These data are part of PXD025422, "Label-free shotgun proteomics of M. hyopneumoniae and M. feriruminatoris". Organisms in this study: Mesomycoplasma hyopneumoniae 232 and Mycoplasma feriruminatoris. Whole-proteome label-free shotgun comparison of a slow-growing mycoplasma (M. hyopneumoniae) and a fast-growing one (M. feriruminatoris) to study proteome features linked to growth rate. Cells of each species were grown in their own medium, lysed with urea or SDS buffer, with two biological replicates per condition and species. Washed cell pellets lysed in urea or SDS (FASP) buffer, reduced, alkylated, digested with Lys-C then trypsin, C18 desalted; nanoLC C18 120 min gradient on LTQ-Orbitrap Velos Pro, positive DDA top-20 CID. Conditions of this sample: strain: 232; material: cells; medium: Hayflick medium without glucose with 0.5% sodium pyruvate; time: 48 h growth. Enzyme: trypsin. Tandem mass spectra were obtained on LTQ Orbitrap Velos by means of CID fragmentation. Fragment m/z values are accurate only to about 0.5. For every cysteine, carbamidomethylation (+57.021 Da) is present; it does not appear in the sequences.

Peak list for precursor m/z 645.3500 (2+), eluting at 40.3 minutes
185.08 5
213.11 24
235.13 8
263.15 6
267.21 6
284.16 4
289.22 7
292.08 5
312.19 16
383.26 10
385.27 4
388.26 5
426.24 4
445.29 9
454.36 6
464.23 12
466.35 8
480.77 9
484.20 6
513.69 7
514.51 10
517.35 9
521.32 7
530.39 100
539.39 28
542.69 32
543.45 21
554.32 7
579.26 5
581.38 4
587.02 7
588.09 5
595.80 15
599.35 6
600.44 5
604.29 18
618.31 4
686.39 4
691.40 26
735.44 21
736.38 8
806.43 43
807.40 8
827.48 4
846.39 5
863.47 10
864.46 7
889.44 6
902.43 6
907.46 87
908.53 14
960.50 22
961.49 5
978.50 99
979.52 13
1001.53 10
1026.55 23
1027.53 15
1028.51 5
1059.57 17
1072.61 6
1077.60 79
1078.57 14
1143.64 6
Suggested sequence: VLVATDSSEVAAK
Est. probability: 99%
Molecular formula: C55H96N14O21
Theoretical neutral mass: 1288.6874 Da
Precursor mass error: -1.5 ppm
Share of listed intensity explained: 74%
Bonds covered: 12 of 12
Protein: Large ribosomal subunit protein uL1 (rplA, Q600J7)
Residues: 75-87
Order not shown by the fragments: none
Matched peaks:
ion	m/z
y3	289.22
y4	388.26
y5	517.35
y6	604.29
y7	691.40
y8	806.43
y9	907.46
y9++	454.36
y10	978.50
y11	1077.60
y11++	539.39
y12++	595.80
b2	213.11
b3	312.19
b4	383.26
b5	484.20
b6	599.35
b7	686.39
b9	902.43
b10	1001.53
b11	1072.61
b12	1143.64
y9-H2O	889.44
y9-H2O++	445.29
y10-H2O	960.50
y10-H2O++	480.77
y11-H2O	1059.57
y11-H2O++	530.39
b5-H2O	466.35
b6-H2O	581.38
a2	185.08
a3	284.16
y8 13C	807.40
y9 13C	908.53
y10 13C	979.52
y11 13C	1078.57